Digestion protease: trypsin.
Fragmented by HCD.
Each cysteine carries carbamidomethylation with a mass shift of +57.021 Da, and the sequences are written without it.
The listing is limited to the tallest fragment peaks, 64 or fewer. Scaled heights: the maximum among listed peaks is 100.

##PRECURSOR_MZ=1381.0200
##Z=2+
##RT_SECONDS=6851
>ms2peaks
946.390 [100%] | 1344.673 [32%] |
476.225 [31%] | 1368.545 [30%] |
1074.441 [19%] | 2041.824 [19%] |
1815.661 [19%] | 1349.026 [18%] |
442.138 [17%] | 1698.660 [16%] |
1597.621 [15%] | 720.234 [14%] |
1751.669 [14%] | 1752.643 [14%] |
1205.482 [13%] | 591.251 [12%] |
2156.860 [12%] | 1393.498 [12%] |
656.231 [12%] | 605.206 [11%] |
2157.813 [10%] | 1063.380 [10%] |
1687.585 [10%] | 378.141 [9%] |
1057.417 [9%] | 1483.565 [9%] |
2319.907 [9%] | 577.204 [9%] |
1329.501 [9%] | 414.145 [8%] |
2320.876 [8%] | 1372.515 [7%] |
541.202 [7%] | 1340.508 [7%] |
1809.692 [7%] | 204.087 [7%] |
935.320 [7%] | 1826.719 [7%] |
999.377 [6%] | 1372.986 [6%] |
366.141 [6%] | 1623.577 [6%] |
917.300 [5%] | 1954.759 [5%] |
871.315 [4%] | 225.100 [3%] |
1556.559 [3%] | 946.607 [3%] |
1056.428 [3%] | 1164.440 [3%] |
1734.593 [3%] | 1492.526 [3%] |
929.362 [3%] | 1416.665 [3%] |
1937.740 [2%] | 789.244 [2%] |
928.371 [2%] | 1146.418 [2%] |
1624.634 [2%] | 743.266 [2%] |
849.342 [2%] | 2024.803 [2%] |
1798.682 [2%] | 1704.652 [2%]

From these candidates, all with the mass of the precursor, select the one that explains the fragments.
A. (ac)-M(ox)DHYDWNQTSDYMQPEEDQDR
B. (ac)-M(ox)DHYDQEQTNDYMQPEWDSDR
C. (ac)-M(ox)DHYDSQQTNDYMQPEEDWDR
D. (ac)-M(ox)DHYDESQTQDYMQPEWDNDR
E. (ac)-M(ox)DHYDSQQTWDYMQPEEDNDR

C, peptide (ac)-M(ox)DHYDSQQTNDYMQPEEDWDR. Looking at matched b and y ions, we get 7 for A, 7 for B, 25 for C, 7 for D and 14 for E.

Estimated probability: 0.95
Explained peaks: 946.390 y7, 476.225 y3, 1368.545 y10, 1074.441 y8, 2041.824 y16, 1815.661 b14, 1349.026 prec-CH4SO++, 442.138 b3, 1698.660 y13, 1597.621 y12, 720.234 b5, 1751.669 b14-CH4SO, 1205.482 y9, 591.251 y4, 2156.860 y17, 1393.498 b11, 656.231 b5-CH4SO, 605.206 b4, 1063.380 b8, 1687.585 b13, 378.141 b3-CH4SO, 1057.417 y8-NH3, 1483.565 y11, 2319.907 y18, 577.204 a4, 1329.501 b11-CH4SO, 414.145 a3, 1372.515 prec-NH3++, 541.202 b4-CH4SO, 1809.692 y14-NH3, 935.320 b7, 1826.719 y14, 999.377 b8-CH4SO, 917.300 b7-H2O, 1954.759 y15, 1556.559 b12, 1056.428 y8-H2O, 1164.440 b9, 929.362 y7-NH3, 1937.740 y15-NH3, 789.244 b6-H2O, 928.371 y7-H2O, 1146.418 b9-H2O, 743.266 b6-CH4SO, 849.342 y6, 2024.803 y16-NH3